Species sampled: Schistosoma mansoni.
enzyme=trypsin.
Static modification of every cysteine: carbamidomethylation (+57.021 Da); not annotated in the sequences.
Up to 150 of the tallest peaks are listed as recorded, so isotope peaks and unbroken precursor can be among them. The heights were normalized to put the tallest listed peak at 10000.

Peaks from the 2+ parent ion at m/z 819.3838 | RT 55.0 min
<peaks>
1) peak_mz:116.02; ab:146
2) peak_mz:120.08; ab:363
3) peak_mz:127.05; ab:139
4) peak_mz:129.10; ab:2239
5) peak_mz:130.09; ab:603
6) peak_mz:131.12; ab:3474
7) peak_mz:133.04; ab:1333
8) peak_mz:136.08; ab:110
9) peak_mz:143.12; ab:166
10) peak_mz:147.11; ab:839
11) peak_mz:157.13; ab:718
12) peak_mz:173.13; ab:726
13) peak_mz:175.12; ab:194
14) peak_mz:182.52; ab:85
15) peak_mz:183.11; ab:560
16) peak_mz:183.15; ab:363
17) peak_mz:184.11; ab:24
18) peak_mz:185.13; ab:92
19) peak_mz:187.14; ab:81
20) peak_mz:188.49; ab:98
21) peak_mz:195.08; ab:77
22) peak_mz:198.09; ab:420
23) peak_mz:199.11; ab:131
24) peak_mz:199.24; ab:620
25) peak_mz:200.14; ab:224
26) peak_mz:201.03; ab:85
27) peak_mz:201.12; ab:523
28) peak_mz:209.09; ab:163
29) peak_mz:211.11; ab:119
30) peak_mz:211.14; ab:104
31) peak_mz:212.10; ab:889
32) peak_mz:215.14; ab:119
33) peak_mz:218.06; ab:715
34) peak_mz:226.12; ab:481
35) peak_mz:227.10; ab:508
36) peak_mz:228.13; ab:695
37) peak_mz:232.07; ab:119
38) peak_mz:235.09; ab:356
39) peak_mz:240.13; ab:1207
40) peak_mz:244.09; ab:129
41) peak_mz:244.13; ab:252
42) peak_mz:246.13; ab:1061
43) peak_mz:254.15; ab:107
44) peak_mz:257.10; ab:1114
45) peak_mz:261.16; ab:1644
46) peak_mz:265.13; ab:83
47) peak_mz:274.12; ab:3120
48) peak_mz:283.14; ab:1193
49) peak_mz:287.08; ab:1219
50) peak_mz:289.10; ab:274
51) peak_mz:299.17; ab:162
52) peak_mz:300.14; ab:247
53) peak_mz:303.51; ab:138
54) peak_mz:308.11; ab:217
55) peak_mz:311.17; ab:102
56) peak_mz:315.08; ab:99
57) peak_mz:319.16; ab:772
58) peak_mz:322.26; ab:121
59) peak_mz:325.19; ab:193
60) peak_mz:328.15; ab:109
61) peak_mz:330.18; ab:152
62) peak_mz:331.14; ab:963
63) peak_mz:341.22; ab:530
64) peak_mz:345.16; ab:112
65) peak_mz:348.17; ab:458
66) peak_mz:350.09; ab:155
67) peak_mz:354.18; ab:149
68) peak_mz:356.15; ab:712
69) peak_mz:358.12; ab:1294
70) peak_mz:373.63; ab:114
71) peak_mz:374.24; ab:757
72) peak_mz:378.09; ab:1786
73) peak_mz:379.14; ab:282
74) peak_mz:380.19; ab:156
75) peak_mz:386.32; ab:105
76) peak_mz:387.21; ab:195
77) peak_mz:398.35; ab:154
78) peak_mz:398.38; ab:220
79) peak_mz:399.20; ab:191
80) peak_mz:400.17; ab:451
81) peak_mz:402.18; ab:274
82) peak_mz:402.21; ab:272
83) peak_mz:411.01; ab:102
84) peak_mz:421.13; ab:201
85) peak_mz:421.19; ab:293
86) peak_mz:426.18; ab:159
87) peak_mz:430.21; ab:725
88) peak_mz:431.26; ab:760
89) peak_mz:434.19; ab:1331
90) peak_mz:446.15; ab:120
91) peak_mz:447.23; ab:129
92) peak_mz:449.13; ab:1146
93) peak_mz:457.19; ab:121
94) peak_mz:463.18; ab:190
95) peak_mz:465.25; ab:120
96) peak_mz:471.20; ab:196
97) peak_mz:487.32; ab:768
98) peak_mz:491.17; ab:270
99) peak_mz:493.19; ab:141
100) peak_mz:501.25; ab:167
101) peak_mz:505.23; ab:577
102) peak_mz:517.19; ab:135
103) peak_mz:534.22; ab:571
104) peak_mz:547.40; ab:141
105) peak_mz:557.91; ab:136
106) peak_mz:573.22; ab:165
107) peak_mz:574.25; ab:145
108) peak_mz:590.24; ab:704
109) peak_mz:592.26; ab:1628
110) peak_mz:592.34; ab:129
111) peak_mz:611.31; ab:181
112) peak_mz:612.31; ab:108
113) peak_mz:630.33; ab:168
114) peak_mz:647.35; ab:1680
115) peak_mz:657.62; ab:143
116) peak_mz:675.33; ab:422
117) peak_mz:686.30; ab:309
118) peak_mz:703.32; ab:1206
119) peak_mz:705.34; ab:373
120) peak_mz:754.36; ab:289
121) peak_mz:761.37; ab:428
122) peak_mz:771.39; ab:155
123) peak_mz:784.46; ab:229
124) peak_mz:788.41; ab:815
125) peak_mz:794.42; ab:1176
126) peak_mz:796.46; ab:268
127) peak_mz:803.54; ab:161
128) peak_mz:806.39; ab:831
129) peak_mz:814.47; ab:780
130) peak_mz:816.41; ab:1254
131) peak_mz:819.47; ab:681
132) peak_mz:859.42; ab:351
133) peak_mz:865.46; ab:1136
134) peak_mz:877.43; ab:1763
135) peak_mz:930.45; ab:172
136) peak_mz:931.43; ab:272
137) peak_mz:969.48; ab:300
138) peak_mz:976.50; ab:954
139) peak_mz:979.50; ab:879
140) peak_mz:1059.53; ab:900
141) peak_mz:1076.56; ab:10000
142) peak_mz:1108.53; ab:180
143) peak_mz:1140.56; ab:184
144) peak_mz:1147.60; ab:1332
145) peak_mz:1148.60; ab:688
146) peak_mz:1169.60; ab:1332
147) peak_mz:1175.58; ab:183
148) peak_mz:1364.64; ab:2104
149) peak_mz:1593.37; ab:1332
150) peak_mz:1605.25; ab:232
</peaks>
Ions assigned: 120.08 -> imm. F, 129.10 -> y1-18, 130.09 -> y1-17, 133.04 -> imm. C(cam), 147.11 -> y1, 244.13 -> y2-17, 246.13 -> a2, 261.16 -> y2, 274.12 -> b2, 283.14 -> int. APN, 289.10 -> int. GCA, 331.14 -> b3, 341.22 -> int. LLN, 354.18 -> int. APNA, 374.24 -> y3, 378.09 -> int. CGC, 379.14 -> int. AFC, 387.21 -> int. CLL, 421.19 -> int. FCL, 430.21 -> int. PNAF, 449.13 -> int. CGCA, 463.18 -> a4, 487.32 -> y4, 491.17 -> b4, 493.19 -> int. NAFC, 501.25 -> int. CLLN, 590.24 -> int. PNAFC, 630.33 -> y5-17, 647.35 -> y5, 703.32 -> int. PNAFCL, 794.42 -> y6, 865.46 -> y7, 979.50 -> y8, 1059.53 -> y9-17, 1076.56 -> y9, 1364.64 -> y12
Likeliest peptide: LCGCAPNAFCLLNK 99%
Mods: only the fixed ones | Precursor mass error: +0.4 ppm | Intensity explained: 46% | Cleavages seen: 12 of 13 | Species: Schistosoma mansoni | Residues whose order the peaks leave open: L1-C2